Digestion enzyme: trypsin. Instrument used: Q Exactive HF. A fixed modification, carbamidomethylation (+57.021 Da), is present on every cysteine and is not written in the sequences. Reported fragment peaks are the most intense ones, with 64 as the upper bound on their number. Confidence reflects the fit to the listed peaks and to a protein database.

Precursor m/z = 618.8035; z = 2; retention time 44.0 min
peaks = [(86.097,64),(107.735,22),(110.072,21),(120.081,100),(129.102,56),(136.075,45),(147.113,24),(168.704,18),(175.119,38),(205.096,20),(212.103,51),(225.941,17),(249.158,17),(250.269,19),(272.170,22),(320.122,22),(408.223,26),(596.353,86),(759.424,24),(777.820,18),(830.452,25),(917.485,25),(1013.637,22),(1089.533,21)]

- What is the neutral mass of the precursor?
  The expression (m/z − 1.00728) × 2 evaluates to 1235.592 Da.

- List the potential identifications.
  FGDSAYPNLPR
Estimated confidence: confident
Runners-up: none

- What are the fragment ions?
    120.081 immonium F
  596.353 y5
  86.097 immonium L/I
  212.103 int PN
  136.075 immonium Y
  175.119 y1
  917.485 y8
  830.452 y7
  759.424 y6
  272.170 y2
  320.122 b3
  1089.533 y10
  205.096 b2

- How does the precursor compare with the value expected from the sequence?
  Calculation gives m/z 618.8040, hence an error of -0.8 ppm.